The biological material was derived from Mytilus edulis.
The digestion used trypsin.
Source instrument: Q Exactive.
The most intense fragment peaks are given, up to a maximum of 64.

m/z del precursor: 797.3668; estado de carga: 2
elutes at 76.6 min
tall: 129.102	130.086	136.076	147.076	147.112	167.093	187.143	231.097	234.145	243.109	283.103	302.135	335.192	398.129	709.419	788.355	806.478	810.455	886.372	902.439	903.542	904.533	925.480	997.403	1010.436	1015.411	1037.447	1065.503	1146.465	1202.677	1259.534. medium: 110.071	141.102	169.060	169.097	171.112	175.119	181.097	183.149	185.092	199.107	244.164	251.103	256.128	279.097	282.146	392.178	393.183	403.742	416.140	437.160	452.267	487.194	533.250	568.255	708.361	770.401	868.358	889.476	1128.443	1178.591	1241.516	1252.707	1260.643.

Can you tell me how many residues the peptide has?
A total of 13 residues.

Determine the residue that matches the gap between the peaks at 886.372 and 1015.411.
The gap amounts to 129.039; the matching residue is glutamate (E) at residue mass 129.043.

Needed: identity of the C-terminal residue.
K = lysine.

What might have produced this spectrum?
EGNDLYH[+57.0215]EMITSK (probable, 90%)

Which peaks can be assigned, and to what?
imm. H	110.071
y1-H2O	129.102
y1-NH3	130.086
imm. Y	136.076
y1	147.112
b2-H2O	169.060
y2	234.145
b3-H2O	283.103
y3	335.192
b4-H2O	398.129
b4	416.140
internal YH[+57.0215]E	487.194
y8++	533.250
internal H[+57.0215]EMI	568.255
y6	708.361
parent-H2O++	788.355
b7-H2O	868.358
b7	886.372
y7	902.439
b8-H2O	997.403
b8	1015.411
y8	1065.503
b9-H2O	1128.443
y9	1178.591
b10-H2O	1241.516
b10	1259.534

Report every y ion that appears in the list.
y1, y2, y3, y6, y7, y8 and y9.